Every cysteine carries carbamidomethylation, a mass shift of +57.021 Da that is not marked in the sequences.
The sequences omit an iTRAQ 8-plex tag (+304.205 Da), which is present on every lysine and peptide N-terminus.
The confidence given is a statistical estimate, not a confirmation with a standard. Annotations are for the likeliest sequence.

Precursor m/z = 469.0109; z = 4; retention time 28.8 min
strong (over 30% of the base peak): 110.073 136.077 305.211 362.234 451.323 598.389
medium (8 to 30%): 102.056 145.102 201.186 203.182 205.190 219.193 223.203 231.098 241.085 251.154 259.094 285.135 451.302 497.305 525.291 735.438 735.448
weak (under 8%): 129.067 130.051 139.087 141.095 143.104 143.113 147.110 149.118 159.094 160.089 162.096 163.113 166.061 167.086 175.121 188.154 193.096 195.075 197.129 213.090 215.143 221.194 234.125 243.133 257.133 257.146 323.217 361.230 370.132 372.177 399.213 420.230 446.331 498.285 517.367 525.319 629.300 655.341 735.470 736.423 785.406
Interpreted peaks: 451.323 y1, 598.389 y2, 735.448 y3, 362.234 b1, 525.291 b2, 497.305 a2, 231.098 internal EE-CO, 243.133 internal EI, 259.094 internal EE, 285.135 internal HF, 372.177 internal EEI, 102.056 immonium E, 110.073 immonium H, 136.077 immonium Y, 305.211 cleaved tag
Peptide call: GYEEEIIHFK
How sure: confident, 98%
Modified residues: only the fixed ones | Precursor mass error: -5.2 ppm | Intensity explained: 58% | Backbone bonds with an ion: 5 of 9 | Taxon: Felis catus | Residues whose order the peaks leave open: E3-I7

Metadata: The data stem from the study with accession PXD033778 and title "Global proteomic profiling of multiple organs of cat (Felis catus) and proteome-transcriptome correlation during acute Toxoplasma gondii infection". Origin (species): Felis catus. The sample: time: 7 days post-infection. Proteolysis: trypsin. The instrument was TripleTOF 5600.